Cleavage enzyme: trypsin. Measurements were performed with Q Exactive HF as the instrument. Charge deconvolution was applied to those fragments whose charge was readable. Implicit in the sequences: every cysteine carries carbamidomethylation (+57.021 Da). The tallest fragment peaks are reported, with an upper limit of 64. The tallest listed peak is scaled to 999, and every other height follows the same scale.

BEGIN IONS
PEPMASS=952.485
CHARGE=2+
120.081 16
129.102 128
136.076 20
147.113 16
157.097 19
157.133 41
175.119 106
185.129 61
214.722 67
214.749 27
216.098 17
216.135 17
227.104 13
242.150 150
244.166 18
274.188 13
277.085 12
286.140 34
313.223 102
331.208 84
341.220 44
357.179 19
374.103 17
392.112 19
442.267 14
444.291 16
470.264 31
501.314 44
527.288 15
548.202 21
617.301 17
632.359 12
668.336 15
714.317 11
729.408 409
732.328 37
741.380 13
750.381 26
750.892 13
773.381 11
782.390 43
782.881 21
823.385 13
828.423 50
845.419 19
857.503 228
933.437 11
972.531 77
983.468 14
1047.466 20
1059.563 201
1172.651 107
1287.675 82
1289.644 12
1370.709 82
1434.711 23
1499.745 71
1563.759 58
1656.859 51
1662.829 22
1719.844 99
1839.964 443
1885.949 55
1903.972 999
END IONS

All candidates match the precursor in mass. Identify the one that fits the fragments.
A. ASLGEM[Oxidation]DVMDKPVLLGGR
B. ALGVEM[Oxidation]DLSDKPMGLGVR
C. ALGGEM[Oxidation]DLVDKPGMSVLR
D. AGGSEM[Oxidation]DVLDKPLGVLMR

B = ALGVEM[Oxidation]DLSDKPMGLGVR. For the b and y ions, the match counts are 1 for A, 25 for B, 5 for C and 1 for D.

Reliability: secure, 99%
Fragment annotation: 129.10 is internal-GV-CO; 157.10 is internal-GV; 157.13 is a(2); 175.12 is y(1); 185.13 is b(2); 242.15 is b(3); 274.19 is y(2); 277.09 is internal-EM[Oxidation]; 286.14 is internal-GVE; 313.22 is a(4); 331.21 is y(3); 341.22 is b(4); 374.10 is internal-EM[Oxidation]D-H2O; 392.11 is internal-EM[Oxidation]D; 442.27 is a(5); 444.29 is y(4); 470.26 is b(5); 501.31 is y(5); 617.30 is b(6); 632.36 is y(6); 714.32 is b(7)-H2O; 729.41 is y(7); 732.33 is b(7); 750.38 is y(14)-CH4SO 2+; 773.38 is y(14)-H2O 2+; 782.39 is y(14) 2+; 845.42 is b(8); 857.50 is y(8); 972.53 is y(9); 983.47 is b(10)-CH4SO; 1047.47 is b(10); 1059.56 is y(10); 1172.65 is y(11); 1287.68 is y(12); 1370.71 is y(13)-CH4SO; 1434.71 is y(13); 1499.75 is y(14)-CH4SO; 1563.76 is y(14); 1662.83 is y(15); 1719.84 is y(16); 1903.97 is precursor